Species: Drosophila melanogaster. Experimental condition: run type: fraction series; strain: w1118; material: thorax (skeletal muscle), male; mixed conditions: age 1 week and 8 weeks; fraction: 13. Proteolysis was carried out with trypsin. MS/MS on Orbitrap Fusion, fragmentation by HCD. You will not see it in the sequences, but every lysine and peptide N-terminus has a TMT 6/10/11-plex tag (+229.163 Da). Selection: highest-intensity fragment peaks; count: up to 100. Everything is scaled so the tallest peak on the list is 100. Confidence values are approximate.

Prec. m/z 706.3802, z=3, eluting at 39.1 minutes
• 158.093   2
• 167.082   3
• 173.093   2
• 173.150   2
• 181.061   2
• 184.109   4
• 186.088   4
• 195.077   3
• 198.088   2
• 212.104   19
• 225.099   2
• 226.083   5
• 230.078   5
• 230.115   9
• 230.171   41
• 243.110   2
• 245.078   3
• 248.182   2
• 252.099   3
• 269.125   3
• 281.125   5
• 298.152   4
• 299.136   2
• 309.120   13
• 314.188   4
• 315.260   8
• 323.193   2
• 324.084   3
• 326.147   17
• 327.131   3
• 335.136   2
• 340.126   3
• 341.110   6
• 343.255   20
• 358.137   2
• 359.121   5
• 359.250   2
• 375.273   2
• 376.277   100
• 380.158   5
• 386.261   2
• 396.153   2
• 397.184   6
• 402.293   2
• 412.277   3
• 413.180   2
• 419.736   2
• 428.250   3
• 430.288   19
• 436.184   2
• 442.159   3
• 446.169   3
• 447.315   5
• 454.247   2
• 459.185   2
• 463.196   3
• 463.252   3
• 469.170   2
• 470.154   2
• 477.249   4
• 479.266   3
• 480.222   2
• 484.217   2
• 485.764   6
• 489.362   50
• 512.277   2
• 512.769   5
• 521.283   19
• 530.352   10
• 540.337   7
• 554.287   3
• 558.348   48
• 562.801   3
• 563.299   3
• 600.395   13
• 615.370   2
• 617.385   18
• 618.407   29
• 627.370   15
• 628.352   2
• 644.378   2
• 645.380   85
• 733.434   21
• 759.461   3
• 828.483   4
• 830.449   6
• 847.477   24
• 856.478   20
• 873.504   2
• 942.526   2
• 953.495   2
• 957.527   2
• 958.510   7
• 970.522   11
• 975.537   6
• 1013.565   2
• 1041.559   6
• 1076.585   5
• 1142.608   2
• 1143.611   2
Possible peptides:
1. LSQSPNNATQNDEIK (0.99)
Modifications: only the fixed ones | Calculated monoisotopic mass: 2116.1166 Da | Precursor mass error: +1.0 ppm | Bond coverage: 13 of 14 | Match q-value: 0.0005 | Protein's organism: Drosophila melanogaster | Observed mass: 2116.119 Da | Order not shown by the fragments: P5-N6
Annotation: 158.093 internal NA-CO; 173.093 internal AT; 184.109 internal PN-CO; 186.088 internal NA; 212.104 internal PN; 230.078 internal ND; 230.115 internal TQ; 230.171 tag ion; 243.110 internal QN; 245.078 internal DE; 281.125 internal SPN-H2O; 299.136 internal SPN; 315.260 a1+; 326.147 internal PNN; 341.110 internal NDE-H2O; 343.255 b1+; 358.137 internal QND; 359.121 internal NDE; 359.250 y1-NH3+; 376.277 y1+; 397.184 internal PNNA; 402.293 a2+; 412.277 b2-H2O+; 413.180 internal SPNN; 430.288 b2+; 459.185 internal TQND; 479.266 y6-H2O++; 489.362 y2+; 530.352 a3+; 540.337 b3-H2O+; 558.348 b3+; 600.395 y3-H2O+; 617.385 a4+; 618.407 y3+; 627.370 b4-H2O+; 628.352 b4-NH3+; 645.380 b4+; 733.434 y4+; 828.483 a6+; 830.449 y5-NH3+; 847.477 y5+; 856.478 b6+; 942.526 a7+; 953.495 b7-NH3+; 957.527 y6-H2O+; 958.510 y6-NH3+; 970.522 b7+; 975.537 y6+; 1013.565 a8+; 1041.559 b8+; 1076.585 y7+; 1142.608 b9+; 1143.611 b9+ isotope